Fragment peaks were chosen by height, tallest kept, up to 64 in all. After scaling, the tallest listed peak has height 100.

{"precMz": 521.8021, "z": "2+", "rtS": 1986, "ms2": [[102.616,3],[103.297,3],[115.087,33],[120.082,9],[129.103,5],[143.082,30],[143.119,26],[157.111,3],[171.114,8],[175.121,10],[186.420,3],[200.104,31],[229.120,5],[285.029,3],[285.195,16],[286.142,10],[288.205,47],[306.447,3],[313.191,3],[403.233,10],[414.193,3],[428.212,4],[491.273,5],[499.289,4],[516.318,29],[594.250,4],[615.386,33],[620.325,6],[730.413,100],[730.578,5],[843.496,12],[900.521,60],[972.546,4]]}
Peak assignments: 730.413 y6 | 900.521 y8 | 288.205 y2 | 115.087 a2 | 615.386 y5 | 200.104 b3 | 143.082 b2 | 516.318 y4 | 143.119 internal GL-CO | 285.195 a4 | 843.496 y7 | 175.121 y1 | 403.233 y3 | 286.142 internal GLD | 171.114 internal GL | 229.120 internal LD | 499.289 y4-NH3 | 157.111 y1-H2O | 313.191 b4
Proposed peptide: AAGLDVLDLR
Posterior probability: 99%
Also possible: none close
Calculated monoisotopic mass: 1041.5819 Da
Intensity explained: 89%
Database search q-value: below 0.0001
From protein: AlgX/AlgJ SGNH hydrolase-like domain-containing protein (C3Y92_16205, A0A4P6I419)
Residues: 183-192
Stretches of unproven order: none

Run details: Recorded for this sample: material: cells; genotype: wild type; treatment: electron donor: methanol; dose: 20 mM; medium: sulfate basal medium with cobalt and vitamin B12; time: mid-exponential phase. The digesting enzyme was trypsin. Acquired on Orbitrap Exploris 480 with HCD.